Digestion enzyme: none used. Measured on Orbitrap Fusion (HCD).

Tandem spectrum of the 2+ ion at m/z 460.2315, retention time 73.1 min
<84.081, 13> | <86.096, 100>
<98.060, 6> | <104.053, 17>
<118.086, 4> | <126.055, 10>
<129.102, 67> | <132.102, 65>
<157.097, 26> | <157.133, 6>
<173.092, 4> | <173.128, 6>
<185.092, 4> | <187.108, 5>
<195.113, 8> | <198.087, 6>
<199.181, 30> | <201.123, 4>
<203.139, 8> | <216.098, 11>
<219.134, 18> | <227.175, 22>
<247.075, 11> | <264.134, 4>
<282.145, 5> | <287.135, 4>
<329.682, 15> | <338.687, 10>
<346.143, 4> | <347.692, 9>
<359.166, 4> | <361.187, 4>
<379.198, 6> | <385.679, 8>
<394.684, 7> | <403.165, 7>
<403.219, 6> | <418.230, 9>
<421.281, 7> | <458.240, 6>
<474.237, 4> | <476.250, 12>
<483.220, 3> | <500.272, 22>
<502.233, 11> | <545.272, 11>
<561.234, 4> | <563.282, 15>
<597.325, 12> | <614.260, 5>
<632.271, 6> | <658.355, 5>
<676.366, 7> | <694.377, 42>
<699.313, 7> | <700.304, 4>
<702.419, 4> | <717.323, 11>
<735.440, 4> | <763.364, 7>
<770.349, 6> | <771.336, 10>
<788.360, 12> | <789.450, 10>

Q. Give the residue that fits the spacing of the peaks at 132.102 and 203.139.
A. Gap of 71.037 observed, consistent with residue mass 71.037 for alanine (A).

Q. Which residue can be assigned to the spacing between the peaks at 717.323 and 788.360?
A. The spacing comes out at 71.037. That corresponds to alanine (A), residue mass 71.037.

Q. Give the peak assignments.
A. 86.096 [imm L/I]; 104.053 [imm M]; 129.102 [a2]; 132.102 [y1]; 157.097 [b2]; 173.092 [int(TA)]; 198.087 [int(NT-H2O)]; 203.139 [y2]; 216.098 [int(NT)]; 247.075 [int(MD)]; 287.135 [int(NTA)]; 346.143 [int(VMD)]; 403.165 [b4]; 418.230 [y4]; 474.237 [a5]; 500.272 [y5-NH3]; 502.233 [b5]; 699.313 [b7-H2O]; 717.323 [b7]; 763.364 [y7]; 770.349 [b8-H2O]; 771.336 [b8-NH3]; 788.360 [b8]

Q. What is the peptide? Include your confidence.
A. GVMDVNTAL [near certain]

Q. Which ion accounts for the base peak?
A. m/z 86.096: imm L/I, the immonium ion of leucine or isoleucine.

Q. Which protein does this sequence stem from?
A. Small ribosomal subunit protein eS12 (RPS12, P25398), residues 10 to 18.

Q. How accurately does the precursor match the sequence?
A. The calculated value is m/z 460.2313, and the resulting error is +0.4 ppm.

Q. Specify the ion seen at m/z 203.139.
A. The ion at m/z 203.139 is y2, corresponding to the last 2 residues (AL), charge 1+.